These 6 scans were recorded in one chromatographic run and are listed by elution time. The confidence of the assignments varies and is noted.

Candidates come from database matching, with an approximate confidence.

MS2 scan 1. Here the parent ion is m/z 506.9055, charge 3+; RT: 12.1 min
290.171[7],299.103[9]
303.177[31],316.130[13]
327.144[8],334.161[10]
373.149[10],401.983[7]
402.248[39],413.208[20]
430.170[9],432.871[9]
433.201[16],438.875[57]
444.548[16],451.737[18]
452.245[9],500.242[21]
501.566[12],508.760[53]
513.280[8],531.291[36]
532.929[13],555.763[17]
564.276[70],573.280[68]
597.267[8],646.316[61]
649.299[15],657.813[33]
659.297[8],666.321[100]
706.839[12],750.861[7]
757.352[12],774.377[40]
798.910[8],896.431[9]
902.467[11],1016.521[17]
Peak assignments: 303.177 -> y2 | 402.248 -> y3 | 531.291 -> y4 | 646.316 -> y5 | 774.377 -> y6 | 902.467 -> y7 | 451.737 -> y7++ | 1016.521 -> y8 | 508.760 -> y8++ | 573.280 -> y9++ | 666.321 -> y10++ | 444.548 -> y10+++ | 373.149 -> b3 | 513.280 -> y4-H2O | 757.352 -> y6-NH3 | 500.242 -> y8-NH3++ | 564.276 -> y9-H2O++ | 657.813 -> y10-NH3++ | 316.130 -> int(WE) | 430.170 -> int(WEN)
Suggested sequence: DAWENKQDEVQR picked at isotope +1 (near certain)
Protein match: Spermatogenesis-associated protein 20-like TRX domain-containing protein (MXAN_5954, Q1CZT2)

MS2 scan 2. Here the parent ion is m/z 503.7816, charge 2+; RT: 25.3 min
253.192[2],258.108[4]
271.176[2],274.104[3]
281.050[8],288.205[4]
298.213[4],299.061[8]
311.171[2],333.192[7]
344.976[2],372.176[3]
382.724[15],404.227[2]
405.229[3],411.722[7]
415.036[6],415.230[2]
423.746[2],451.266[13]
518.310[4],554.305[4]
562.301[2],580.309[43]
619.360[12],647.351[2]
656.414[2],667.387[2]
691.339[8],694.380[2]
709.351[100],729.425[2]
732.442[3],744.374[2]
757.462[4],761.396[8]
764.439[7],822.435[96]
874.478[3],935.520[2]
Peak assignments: 288.205 -> y2 | 451.266 -> y3 | 580.309 -> y4 | 709.351 -> y5 | 822.435 -> y6 | 411.722 -> y6++ | 935.520 -> y7 | 298.213 -> b3 | 271.176 -> y2-NH3 | 562.301 -> y4-H2O | 691.339 -> y5-H2O | 372.176 -> int(IEE)
Suggested sequence: ALIEEYIR (near certain)
Protein match: D-alanine-D-alanine ligase family protein (MXAN_4097, Q1D4Z8)

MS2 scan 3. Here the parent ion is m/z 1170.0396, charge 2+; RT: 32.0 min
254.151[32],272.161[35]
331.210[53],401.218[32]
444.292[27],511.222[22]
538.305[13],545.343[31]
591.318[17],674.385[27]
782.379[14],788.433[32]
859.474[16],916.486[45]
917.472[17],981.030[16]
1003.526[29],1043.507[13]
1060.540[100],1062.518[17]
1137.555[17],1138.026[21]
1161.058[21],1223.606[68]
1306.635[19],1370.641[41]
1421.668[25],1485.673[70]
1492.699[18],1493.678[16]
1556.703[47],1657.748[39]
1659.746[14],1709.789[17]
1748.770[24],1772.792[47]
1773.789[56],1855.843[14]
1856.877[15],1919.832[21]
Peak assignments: 331.210 -> y3 | 444.292 -> y4 | 545.343 -> y5 | 674.385 -> y6 | 788.433 -> y7 | 859.474 -> y8 | 916.486 -> y9 | 1003.526 -> y10 | 1060.540 -> y11 | 1223.606 -> y12 | 1370.641 -> y13 | 1485.673 -> y14 | 1556.703 -> y15 | 1657.748 -> y16 | 1772.792 -> y17 | 1919.832 -> y18 | 272.161 -> b3 | 782.379 -> b7 | 1043.507 -> y11-NH3 | 1306.635 -> y13-CH4SO | 1421.668 -> y14-CH4SO | 1492.699 -> y15-CH4SO | 1855.843 -> y18-CH4SO | 254.151 -> b3-H2O | 401.218 -> b4-H2O | 511.222 -> int(TFFD) | 1773.789 -> y17 isotope
Suggested sequence: GITFFDTADM(ox)YGSGANETLVGR picked at isotope +1 (near certain)
Protein match: Oxidoreductase, aldo/keto reductase family (MXAN_0303, Q1DFJ0)

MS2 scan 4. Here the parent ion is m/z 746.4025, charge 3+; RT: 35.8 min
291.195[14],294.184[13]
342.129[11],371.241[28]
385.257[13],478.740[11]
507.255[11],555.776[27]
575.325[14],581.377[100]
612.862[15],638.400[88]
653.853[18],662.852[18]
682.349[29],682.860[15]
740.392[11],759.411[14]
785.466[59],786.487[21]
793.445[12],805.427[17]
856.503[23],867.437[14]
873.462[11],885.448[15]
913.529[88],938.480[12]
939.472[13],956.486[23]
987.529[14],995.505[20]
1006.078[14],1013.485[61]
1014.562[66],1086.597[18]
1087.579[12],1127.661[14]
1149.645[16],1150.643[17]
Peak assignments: 371.241 -> y3 | 581.377 -> y5 | 291.195 -> y5++ | 638.400 -> y6 | 785.466 -> y7 | 856.503 -> y8 | 913.529 -> y9 | 1014.562 -> y10 | 1127.661 -> y11 | 612.862 -> y12++ | 885.448 -> b9 | 956.486 -> b10 | 1013.485 -> b11 | 867.437 -> b9-H2O | 740.392 -> p-H2O+++
Suggested sequence: TPVSQN(deam)GSLAGPLTGAFGPLPVR (very likely)
Protein match: Lipoprotein (MXAN_1162, Q1DD51)

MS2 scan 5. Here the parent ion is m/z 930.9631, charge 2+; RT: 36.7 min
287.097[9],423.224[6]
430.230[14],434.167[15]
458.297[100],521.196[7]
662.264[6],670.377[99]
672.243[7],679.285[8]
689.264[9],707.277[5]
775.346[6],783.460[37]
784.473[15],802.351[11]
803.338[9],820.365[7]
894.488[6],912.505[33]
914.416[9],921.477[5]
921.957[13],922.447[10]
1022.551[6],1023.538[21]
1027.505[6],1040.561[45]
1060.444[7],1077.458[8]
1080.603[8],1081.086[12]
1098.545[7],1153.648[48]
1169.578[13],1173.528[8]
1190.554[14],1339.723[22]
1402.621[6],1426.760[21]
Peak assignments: 430.230 -> y4 | 914.416 -> y8 | 1027.505 -> y9 | 1098.545 -> y10 | 1169.578 -> y11 | 921.957 -> p-H2O++ | 922.447 -> p-NH3++
Suggested sequence: SMVSSTVAALSSFYPDAK (likely)

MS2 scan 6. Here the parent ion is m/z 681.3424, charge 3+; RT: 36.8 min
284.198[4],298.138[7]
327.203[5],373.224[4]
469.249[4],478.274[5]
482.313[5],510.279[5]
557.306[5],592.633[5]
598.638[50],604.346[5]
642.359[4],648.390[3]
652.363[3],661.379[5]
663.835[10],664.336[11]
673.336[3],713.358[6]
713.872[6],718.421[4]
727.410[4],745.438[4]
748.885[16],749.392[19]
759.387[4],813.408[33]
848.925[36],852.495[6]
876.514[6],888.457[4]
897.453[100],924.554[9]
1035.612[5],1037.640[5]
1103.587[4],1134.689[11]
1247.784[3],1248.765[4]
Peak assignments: no assignments
Suggested sequence: unidentified

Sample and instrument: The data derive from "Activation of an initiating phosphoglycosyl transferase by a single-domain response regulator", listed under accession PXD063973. This one is from Myxococcus xanthus DK 1622. Sample conditions: strain: DK1622 background; material: cells. Digestion enzyme: trypsin. The fragmentation method was HCD, and the measurements were made on Orbitrap Exploris 480.